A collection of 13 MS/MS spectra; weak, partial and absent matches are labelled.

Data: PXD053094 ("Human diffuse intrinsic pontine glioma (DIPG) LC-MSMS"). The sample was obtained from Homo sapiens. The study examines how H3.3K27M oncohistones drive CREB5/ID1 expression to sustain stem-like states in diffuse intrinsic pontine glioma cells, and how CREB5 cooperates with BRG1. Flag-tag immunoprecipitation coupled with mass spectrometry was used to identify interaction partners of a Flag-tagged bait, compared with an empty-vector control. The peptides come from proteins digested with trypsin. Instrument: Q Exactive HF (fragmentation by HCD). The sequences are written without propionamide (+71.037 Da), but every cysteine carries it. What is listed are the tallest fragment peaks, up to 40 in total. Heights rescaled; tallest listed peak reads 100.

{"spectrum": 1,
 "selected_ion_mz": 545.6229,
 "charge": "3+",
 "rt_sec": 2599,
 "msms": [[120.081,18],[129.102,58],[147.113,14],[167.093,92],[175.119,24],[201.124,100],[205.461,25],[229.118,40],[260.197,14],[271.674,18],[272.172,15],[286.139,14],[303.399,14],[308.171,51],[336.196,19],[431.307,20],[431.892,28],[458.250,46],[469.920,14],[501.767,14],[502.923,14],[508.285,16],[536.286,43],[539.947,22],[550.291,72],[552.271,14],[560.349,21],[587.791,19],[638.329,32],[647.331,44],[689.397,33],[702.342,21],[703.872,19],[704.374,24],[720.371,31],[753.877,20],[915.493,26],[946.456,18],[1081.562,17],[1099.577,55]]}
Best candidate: no reliable match

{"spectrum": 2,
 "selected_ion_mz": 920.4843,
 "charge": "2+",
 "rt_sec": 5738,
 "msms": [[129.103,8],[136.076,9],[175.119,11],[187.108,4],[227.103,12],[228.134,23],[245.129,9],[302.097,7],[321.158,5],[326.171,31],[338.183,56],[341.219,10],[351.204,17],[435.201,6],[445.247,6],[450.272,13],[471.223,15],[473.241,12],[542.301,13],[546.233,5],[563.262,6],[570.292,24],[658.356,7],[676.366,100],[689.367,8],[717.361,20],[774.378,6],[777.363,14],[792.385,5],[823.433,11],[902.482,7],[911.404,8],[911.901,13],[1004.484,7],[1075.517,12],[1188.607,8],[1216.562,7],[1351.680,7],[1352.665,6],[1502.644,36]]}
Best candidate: LNLFYLANDVIQNCK isolated at M+1 - 99%
Backbone bonds with an ion: 9 of 14
Protein match: Regulation of nuclear pre-mRNA domain-containing protein 2 (RPRD2, Q5VT52)
Location: 75-89
Protein's organism: Homo sapiens
Stretches of unproven order: L1-N2, N8-I11, C14-K15
Ion assignments:
- 129.103: y1-H2O
- 136.076: immonium Y
- 228.134: b2
- 321.158: y2
- 341.219: b3
- 435.201: y3
- 546.233: y4-NH3
- 563.262: y4
- 1004.484: y8
- 1075.517: y9
- 1188.607: y10
- 1351.680: y11

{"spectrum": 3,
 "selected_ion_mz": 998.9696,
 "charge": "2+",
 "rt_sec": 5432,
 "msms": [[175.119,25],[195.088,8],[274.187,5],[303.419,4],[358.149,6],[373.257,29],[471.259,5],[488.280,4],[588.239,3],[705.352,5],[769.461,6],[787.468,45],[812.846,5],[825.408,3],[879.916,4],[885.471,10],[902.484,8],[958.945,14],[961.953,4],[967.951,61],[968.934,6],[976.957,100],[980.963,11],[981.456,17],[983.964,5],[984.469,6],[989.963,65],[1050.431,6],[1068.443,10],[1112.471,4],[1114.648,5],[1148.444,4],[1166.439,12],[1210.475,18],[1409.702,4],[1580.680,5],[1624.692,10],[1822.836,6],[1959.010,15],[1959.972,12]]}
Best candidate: GHYTEGAELVDSVLDVVR with a calcium ion in place of two protons (+37.947 Da) (unlocalised) - 90%
Ion assignments:
- 175.119: y1
- 195.088: b2
- 274.187: y2
- 358.149: b3
- 373.257: y3
- 471.259: y4-NH3
- 488.280: y4
- 588.239: b5
- 705.352: y13^2+
- 769.461: y7-H2O
- 787.468: y7
- 812.846: b15^2+
- 885.471: y8-NH3
- 902.484: y8
- 961.953: y17-NH3^2+
- 989.963: p-H2O^2+
- 1114.648: y10
- 1210.475: b11
- 1409.702: y13
- 1624.692: b15
- 1822.836: b17

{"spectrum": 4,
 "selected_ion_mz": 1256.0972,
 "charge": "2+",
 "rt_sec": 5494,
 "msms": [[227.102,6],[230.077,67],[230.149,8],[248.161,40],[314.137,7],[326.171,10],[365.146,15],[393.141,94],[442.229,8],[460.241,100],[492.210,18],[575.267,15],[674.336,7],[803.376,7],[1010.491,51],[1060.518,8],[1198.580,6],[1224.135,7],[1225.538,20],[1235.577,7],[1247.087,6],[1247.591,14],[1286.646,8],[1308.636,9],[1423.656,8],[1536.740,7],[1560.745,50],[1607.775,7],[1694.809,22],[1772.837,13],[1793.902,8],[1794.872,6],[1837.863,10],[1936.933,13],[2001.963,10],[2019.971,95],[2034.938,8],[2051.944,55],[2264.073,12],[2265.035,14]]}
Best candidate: DNYVPEVSALDQEIIEVDPDTK and a sodium ion in place of a proton (+21.982 Da), position not fixed by the fragments - 90%
Protein match: Small ribosomal subunit protein eS17 (RPS17, P08708)
Location: 82-103
Protein's organism: Homo sapiens
Ion assignments:
- 227.102: internal PE
- 230.077: b2
- 230.149: y2-H2O
- 248.161: y2
- 314.137: internal PDT
- 326.171: internal VPE
- 365.146: a3
- 393.141: b3
- 442.229: y4-H2O
- 460.241: y4
- 492.210: b4
- 575.267: y5
- 674.336: y6
- 803.376: y7
- 1010.491: y18^2+
- 1198.580: y21^2+
- 1225.538: b11
- 1247.087: p-H2O^2+
- 1247.591: p-H2O^2+ 13C
- 1286.646: y11
- 1423.656: y12
- 1536.740: y13
- 1607.775: y14
- 1694.809: y15
- 1837.863: b16
- 1936.933: b17
- 2001.963: y18-H2O
- 2019.971: y18
- 2051.944: b18

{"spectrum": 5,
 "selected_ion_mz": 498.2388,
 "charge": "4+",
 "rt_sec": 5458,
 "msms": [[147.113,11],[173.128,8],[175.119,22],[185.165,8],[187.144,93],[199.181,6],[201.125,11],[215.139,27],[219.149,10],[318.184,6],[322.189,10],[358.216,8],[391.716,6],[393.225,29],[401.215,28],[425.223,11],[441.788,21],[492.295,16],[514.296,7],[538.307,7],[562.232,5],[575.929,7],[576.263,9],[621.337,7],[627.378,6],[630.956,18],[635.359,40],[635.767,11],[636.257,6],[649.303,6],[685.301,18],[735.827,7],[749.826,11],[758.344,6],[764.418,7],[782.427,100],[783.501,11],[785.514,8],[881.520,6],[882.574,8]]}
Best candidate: VFEVSLADLQNDEVAFR + a potassium ion in place of a proton (+37.956 Da) (site open) - 40%; something unlisted - 60%
Ion assignments:
- 175.119: y1
- 219.149: a2
- 322.189: y2
- 393.225: y3
- 492.295: y4
- 621.337: y5
- 749.826: y13-NH3^2+
- 758.344: y13^2+

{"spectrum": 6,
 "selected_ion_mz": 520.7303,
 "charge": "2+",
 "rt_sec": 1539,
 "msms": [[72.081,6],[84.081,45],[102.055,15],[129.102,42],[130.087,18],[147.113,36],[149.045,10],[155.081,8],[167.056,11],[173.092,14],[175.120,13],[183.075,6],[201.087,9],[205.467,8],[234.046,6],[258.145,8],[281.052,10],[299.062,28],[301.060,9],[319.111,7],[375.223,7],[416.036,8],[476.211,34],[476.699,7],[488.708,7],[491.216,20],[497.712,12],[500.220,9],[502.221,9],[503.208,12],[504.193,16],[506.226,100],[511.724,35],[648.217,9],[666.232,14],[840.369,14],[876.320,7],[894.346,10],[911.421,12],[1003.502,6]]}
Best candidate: EAAEQDVEK with a sodium ion in place of a proton (+21.982 Da); the site is not settled - 90%
Protein match: Large ribosomal subunit protein eL13 (RPL13, P26373)
Location: 201-209
Protein's organism: Homo sapiens
Ion assignments:
- 72.081: immonium V
- 84.081: immonium K-NH3
- 102.055: a1
- 129.102: y1-H2O
- 130.087: y1-NH3
- 147.113: y1
- 173.092: a2
- 183.075: b2-H2O
- 201.087: b2
- 258.145: y2-H2O
- 375.223: y3
- 511.724: p-H2O^2+
- 648.217: b6-H2O
- 666.232: b6
- 840.369: y7
- 894.346: b8
- 911.421: y8

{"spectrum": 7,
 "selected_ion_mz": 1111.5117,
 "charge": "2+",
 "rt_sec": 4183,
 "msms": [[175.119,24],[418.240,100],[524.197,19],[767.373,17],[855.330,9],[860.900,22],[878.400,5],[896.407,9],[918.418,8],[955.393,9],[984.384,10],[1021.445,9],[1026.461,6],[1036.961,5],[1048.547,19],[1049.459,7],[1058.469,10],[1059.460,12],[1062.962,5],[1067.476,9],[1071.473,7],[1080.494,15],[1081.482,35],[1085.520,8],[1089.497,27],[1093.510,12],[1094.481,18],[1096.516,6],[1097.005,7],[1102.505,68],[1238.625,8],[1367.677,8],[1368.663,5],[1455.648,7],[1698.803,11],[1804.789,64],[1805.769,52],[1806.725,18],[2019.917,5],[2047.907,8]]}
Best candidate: GLSEDTTEETLKESFDGSVR, carrying a sodium ion in place of a proton (+21.982 Da) at an undetermined site - 40%; something unlisted - 60%
Ion assignments:
- 175.119: y1
- 418.240: y4
- 524.197: b5
- 767.373: y7
- 855.330: b8
- 878.400: y8-H2O
- 896.407: y8
- 984.384: b9
- 1026.461: y18^2+
- 1102.505: p-H2O^2+
- 1238.625: y11
- 1367.677: y12
- 1455.648: b13
- 1698.803: y15
- 1804.789: b16
- 2047.907: b19

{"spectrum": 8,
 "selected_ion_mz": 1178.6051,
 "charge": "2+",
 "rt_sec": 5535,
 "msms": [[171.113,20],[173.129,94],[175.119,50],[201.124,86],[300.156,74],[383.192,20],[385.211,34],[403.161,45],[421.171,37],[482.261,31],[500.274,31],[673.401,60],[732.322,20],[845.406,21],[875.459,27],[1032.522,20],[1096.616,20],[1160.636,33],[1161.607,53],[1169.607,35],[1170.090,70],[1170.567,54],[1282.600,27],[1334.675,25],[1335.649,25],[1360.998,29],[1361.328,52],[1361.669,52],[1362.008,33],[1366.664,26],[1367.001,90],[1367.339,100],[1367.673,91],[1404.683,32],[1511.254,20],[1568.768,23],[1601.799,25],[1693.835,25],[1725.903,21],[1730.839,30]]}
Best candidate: AIEALKEFNEDGALAVLQQFK with a sodium ion in place of a proton (+21.982 Da); the site is not settled - 40%; DVVTSVQFSPHGNLLASASRDR - 20%; something unlisted - 40%
Another sequence also explains some of the peaks.
Ion assignments for the leading candidate:
- 385.211: b4
- 1169.607: p-H2O^2+
- 1170.090: p-NH3^2+
- 1282.600: b11
- 1601.799: y14
- 1693.835: b16
- 1730.839: y15

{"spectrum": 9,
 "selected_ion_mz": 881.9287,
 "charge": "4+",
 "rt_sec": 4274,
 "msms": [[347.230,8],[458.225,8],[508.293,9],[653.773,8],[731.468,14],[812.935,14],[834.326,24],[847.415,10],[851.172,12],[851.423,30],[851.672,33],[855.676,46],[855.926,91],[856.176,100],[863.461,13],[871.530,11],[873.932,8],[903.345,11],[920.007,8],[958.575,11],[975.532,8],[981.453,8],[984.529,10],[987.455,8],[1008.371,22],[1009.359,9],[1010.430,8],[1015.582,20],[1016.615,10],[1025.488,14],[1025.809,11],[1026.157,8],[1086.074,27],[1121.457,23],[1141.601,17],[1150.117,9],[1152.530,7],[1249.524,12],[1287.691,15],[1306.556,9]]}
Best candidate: none found

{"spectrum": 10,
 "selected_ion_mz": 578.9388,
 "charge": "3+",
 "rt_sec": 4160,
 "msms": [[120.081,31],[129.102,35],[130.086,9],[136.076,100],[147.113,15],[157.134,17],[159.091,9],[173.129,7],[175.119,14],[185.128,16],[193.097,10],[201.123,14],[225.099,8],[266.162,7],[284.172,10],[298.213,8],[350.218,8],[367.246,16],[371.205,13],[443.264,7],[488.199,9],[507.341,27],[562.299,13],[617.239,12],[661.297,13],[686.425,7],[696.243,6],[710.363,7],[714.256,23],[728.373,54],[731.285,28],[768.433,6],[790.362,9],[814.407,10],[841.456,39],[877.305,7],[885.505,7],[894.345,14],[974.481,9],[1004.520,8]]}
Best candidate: KDDEENYLD[Dehydrated]LFSHK - 85%; something unlisted - 15%
Backbone bonds with an ion: 8 of 13
Protein match: KH domain-containing, RNA-binding, signal transduction-associated protein 1 (KHDRBS1, Q07666)
Location: 139-152
Protein's organism: Homo sapiens
Stretches of unproven order: K1-E4, D9-F11
Ion assignments:
- 120.081: immonium F
- 129.102: y1-H2O
- 130.086: y1-NH3
- 136.076: immonium Y
- 147.113: y1
- 225.099: internal SH
- 266.162: y2-H2O
- 284.172: y2
- 371.205: y3
- 488.199: b4
- 617.239: b5
- 710.363: y6-H2O
- 714.256: b6-NH3
- 728.373: y6
- 731.285: b6
- 841.456: y7
- 894.345: b7
- 1004.520: y8

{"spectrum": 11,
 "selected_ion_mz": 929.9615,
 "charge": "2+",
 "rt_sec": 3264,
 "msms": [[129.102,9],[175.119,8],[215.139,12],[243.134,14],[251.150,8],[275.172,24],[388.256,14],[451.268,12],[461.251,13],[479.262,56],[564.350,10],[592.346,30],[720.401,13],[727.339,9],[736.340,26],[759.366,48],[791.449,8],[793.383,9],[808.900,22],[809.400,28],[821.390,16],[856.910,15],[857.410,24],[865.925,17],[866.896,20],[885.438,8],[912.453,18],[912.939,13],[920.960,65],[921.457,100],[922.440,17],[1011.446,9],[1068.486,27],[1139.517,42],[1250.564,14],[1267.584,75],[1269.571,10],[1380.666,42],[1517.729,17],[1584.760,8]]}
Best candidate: none found

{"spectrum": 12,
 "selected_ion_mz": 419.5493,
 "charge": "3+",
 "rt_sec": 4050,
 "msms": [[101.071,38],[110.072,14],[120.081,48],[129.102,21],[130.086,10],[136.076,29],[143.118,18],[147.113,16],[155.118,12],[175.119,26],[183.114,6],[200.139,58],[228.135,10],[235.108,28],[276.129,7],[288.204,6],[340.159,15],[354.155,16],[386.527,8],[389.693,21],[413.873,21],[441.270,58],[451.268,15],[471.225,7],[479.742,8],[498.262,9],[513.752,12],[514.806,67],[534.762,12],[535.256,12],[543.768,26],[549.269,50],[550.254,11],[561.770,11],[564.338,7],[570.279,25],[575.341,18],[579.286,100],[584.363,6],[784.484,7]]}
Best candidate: VAQLEQVYIR + a calcium ion in place of two protons (+37.947 Da) (site open) - 90%
Protein match: Small nuclear ribonucleoprotein Sm D3 (SNRPD3, P62318)
Location: 55-64
Protein's organism: Homo sapiens
Ion assignments:
- 101.071: immonium Q
- 136.076: immonium Y
- 143.118: a2
- 175.119: y1
- 288.204: y2
- 386.527: y9^3+
- 413.873: p-NH3^3+
- 451.268: y3
- 471.225: y7-NH3^2+
- 479.742: y7^2+
- 534.762: y8-H2O^2+
- 535.256: y8-NH3^2+
- 543.768: y8^2+
- 570.279: y9-H2O^2+
- 579.286: y9^2+

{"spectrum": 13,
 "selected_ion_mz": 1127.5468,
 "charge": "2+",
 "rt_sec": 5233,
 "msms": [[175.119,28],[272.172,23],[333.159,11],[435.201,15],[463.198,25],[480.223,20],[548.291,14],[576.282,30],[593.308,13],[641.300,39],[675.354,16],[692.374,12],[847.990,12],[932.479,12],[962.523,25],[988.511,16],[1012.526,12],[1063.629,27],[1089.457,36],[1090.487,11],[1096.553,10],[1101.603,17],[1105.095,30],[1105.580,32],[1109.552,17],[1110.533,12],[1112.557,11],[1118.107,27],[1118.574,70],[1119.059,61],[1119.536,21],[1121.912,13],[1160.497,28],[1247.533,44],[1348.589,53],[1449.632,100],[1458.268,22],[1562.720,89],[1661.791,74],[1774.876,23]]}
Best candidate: QFGFIVLTTSAGIM[Dioxidation]DHEEAR - 85%; something unlisted - 15%
Backbone bonds with an ion: 11 of 19
Protein match: Small ribosomal subunit protein uS8 (RPS15A, P62244)
Location: 98-117
Protein's organism: Homo sapiens
Stretches of unproven order: Q1-G3, G12-D15, H16-A19
Ion assignments:
- 175.119: y1
- 333.159: b3
- 463.198: b4-NH3
- 480.223: b4
- 576.282: b5-NH3
- 593.308: b5
- 641.300: y5
- 675.354: b6-NH3
- 692.374: b6
- 1089.457: y9
- 1160.497: y10
- 1247.533: y11
- 1348.589: y12
- 1449.632: y13
- 1562.720: y14
- 1661.791: y15
- 1774.876: y16